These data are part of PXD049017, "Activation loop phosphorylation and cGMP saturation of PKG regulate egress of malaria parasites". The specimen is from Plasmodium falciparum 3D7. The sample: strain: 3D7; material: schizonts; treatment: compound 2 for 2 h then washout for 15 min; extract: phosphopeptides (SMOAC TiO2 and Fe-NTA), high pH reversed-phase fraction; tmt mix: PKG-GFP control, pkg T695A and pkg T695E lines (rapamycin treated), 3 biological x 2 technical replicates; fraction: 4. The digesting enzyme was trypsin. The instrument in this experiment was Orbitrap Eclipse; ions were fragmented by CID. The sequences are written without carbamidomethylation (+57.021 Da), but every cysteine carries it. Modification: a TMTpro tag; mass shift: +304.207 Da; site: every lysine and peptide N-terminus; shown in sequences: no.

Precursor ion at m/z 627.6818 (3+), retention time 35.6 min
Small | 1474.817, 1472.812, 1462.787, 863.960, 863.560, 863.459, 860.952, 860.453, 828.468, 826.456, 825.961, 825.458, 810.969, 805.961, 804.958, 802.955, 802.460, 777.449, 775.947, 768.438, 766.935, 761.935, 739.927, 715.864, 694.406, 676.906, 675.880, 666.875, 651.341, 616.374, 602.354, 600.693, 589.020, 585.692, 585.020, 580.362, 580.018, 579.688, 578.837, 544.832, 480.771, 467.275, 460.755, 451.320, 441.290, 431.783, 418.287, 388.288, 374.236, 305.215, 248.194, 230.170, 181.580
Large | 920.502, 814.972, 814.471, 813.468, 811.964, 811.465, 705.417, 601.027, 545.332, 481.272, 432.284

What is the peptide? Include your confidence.
S[+79.9663]GKPENEK
Probability: 99%

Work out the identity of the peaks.
y1	451.320
y2	580.362
y3	694.406
y5	920.502
y5^2+	460.755
y6^2+	676.906
y7^2+	705.417
b3^2+	481.272
b6^2+	651.341
b7^2+	715.864
b3-98	863.560
b3-98^2+	432.284
b5-98^2+	545.332
b6-98^2+	602.354
b7-98^2+	666.875
intact tag	305.215

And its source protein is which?
Eukaryotic translation initiation factor 3 subunit A (PF3D7_1212700, Q8I5S6), residues 1242 to 1249.

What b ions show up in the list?
b3, b6 and b7.

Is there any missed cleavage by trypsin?
Count: 0.